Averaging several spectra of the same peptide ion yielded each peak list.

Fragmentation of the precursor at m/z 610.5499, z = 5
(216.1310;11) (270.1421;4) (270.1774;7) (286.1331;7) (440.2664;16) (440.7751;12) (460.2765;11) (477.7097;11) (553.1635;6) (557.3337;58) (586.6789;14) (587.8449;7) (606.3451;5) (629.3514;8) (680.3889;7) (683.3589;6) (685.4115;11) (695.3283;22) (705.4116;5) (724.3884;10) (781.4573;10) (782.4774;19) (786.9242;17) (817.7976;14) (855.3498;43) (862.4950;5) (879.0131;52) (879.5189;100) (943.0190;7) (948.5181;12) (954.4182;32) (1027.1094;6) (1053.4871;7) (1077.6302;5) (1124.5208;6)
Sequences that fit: {"VGEPSKPATEPAKPTVVRPIDPPKPSVVR": "90%"}
Modified residues: none
Elemental formula: C137H230N38O40
Identified fragments:
216.1310: int. SK
270.1421: int. PAT
286.1331: b3
440.2664: y8^2
440.7751: y8^2 iso1
460.2765: y4
557.3337: y5
606.3451: int. PPKPSV
685.4115: y6
782.4774: y7
786.9242: b16-NH3^2
817.7976: y23^3
862.4950: y8-NH3
879.0131: y16^2
879.5189: y8
1027.1094: y19^2

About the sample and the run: Species of origin: Zea mays. Tandem mass spectra were obtained by CID.